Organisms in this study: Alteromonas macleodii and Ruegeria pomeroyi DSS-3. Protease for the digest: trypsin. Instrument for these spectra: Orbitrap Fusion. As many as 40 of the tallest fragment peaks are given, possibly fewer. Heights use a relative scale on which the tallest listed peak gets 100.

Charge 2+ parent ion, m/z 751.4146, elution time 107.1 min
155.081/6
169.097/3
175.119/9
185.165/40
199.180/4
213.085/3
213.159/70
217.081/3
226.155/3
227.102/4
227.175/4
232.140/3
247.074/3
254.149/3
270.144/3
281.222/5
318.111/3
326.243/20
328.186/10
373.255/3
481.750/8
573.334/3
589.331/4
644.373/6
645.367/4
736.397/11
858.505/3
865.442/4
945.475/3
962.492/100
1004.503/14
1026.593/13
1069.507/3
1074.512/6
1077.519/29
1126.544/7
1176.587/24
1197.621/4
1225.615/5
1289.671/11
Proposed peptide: VLIVDPEFSEVVR, 99%
Modified residues: none; Chemical formula: C69H112N16O21; Calculated monoisotopic mass: 1500.8188 Da; Mass error: -2.8 ppm; Cleavages seen: 9 of 12; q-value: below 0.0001; Neutral mass: 1500.815 Da
Ions assigned: y1 = 175.119 | a2 = 185.165 | internal-LI-CO = 199.180 | internal-DP = 213.085 | b2 = 213.159 | internal-SE = 217.081 | internal-PE = 227.102 | internal-LI = 227.175 | b3 = 326.243 | internal-IVD = 328.186 | y3 = 373.255 | y8^2 = 481.750 | y5 = 589.331 | y6 = 736.397 | y7 = 865.442 | y8-NH3 = 945.475 | y8 = 962.492 | y9 = 1077.519 | y10 = 1176.587 | y11 = 1289.671
Further peaks fit a co-eluting peptide: AVEQDIRDAGAVPATIAVIEGR, 3+, precursor 751.07. Ions: y2 = 232.140 | y5 = 573.334 | y6 = 644.373 | y8 = 858.505 | y10 = 1026.593 | b11 = 1126.544 | b12 = 1225.615